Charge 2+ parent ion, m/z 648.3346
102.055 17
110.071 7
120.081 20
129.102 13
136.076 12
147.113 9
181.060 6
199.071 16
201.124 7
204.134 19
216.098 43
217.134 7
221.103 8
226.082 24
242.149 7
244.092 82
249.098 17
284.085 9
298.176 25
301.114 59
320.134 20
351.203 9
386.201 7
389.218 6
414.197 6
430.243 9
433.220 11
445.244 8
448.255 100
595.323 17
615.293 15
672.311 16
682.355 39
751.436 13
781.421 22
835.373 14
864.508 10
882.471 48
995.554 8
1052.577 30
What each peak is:
147.113,y1 +K
204.134,y2 +G
351.203,y3 +F
448.255,y4 +P
595.323,y5 +F
682.355,y6 +S
781.421,y7 +V
882.471,y8 +T
995.554,y9 +L
1052.577,y10 +G
244.092,b2 +NE
301.114,b3 +G
414.197,b4 +L
129.102,y1-H2O
430.243,y4-H2O
226.082,b2-H2O
284.085,b3-NH3
216.098,a2
386.201,a4
201.124,internal TV
102.055,E immonium
120.081,F immonium
Ranking:
1. NEGLTVSFPFGK, probability 99%
Calculated mass: 1294.6558 Da; Precursor error: -0.9 ppm; Explained intensity: 73%; Cleavages seen: 10 of 11; Protein: Protein RRP5 homolog (PDCD11, Q14690); Residues: 1243-1254; Protein's organism: Homo sapiens; Stretches of unproven order: N1-E2

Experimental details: Organism: Homo sapiens. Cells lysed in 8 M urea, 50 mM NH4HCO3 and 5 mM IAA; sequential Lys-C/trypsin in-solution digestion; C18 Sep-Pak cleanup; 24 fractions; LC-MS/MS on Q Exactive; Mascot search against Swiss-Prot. Sample conditions: run type: fraction series; strain: Hep3B; material: cells; health: hepatocellular carcinoma; method: Q Exactive, data-dependent LC-MS/MS; fraction: fraction 12. Fragmentation method: HCD.